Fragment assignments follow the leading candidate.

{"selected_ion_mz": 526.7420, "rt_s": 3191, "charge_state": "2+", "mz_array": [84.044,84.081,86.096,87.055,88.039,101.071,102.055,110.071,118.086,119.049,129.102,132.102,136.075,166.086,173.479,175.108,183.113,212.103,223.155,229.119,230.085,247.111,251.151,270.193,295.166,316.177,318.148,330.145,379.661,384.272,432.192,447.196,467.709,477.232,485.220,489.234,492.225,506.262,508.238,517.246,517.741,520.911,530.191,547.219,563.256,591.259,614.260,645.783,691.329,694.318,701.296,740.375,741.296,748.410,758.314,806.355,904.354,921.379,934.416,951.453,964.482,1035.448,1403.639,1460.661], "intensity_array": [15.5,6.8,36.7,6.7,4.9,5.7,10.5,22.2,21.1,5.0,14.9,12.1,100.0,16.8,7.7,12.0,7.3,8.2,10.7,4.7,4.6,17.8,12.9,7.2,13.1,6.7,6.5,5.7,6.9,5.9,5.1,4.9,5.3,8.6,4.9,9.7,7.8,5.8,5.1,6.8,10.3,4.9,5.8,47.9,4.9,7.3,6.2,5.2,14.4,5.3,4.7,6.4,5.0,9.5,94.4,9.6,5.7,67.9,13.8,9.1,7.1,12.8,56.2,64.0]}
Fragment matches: 132.102 y(1) +L; 295.166 y(2) +Y; 506.262 y(4) +PN; 247.111 b(2) +VM(+15.99); 318.148 b(3) +A; 432.192 b(4) +N; 547.219 b(5) +D; 758.314 b(7) +PN; 921.379 b(8) +Y; 489.234 y(4)-NH3; 183.113 b(2)-CH4SO; 530.191 b(5)-NH3; 694.318 b(7)-CH4SO; 904.354 b(8)-NH3; 212.103 int. PN; 86.096 imm(L/I); 87.055 imm(N); 88.039 imm(D); 136.075 imm(Y)
Ranked matches: {"VM(+15.99)ANDPNYL": "very high"}
Modified residues: oxidation on M2; Elemental formula: C45H69N11O16S; Calculated monoisotopic mass: 1051.4644 Da; Precursor error: +4.7 ppm; Explained intensity: 48%; Backbone bonds with an ion: 6 of 8; Protein's organism: Homo sapiens; Residues the ladder does not order: V1-M2, P6-N7

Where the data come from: Derived from Homo sapiens. Was there a digestion step? No, the peptides were measured without protease treatment. Instrument of acquisition: Orbitrap Fusion.